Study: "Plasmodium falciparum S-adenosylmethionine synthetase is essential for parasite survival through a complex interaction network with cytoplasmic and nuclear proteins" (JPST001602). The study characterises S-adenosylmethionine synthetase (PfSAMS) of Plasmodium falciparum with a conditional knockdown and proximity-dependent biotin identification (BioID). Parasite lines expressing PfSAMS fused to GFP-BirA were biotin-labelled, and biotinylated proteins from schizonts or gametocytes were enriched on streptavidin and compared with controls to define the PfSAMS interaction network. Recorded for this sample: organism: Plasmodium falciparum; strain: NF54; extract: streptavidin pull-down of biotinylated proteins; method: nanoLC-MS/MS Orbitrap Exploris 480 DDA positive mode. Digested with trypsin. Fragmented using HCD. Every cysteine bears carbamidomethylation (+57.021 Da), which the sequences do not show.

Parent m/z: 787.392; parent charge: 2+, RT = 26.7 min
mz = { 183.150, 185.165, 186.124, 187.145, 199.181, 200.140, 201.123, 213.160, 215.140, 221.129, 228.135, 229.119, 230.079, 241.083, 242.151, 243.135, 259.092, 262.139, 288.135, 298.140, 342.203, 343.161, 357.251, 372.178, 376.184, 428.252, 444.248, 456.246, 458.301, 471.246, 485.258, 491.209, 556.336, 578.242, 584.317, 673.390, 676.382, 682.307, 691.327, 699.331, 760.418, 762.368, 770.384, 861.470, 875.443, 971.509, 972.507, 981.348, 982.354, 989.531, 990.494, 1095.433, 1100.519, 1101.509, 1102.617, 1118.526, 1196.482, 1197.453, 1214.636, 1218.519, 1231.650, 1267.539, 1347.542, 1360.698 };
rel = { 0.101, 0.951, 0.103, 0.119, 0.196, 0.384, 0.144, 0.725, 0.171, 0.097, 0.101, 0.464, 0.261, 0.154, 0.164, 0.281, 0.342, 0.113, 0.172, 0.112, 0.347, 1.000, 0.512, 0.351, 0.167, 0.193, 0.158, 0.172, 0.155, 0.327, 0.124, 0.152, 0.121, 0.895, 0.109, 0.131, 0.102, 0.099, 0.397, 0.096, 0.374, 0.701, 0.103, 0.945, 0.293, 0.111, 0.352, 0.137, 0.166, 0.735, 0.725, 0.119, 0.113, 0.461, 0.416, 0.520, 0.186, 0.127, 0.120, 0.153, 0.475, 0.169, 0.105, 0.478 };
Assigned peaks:
262.139	y2 +DK
376.184	y3 +N
491.209	y4 +D
578.242	y5 +S
691.327	y6 +I
762.368	y7 +A
875.443	y8 +I
1118.526	y10 +QD
229.119	b2 +ID
343.161	b3 +N
456.246	b4 +I
699.331	b6 +QD
1100.519	y10-H2O
1101.509	y10-NH3
682.307	b6-NH3
201.123	a2
428.252	a4
Proposed peptide: IDNIQDIAISDNDK, confident
Modifications: none
Matched intensity: 32%
Cleavages seen: 10 of 13
Observed mass: 1572.769 Da
Residues whose order the peaks leave open: I1-D2, Q5-D6, D13-K14
Probably co-isolated: VLEELQTSTNTPLK/2 at m/z 786.93, with b2 213.160, b3 342.203, y3 357.251, y4 458.301, b4 471.246, y6 673.390, y7 760.418, y8 861.470, y9 989.531, y10 1102.617, y11 1231.650, y12 1360.698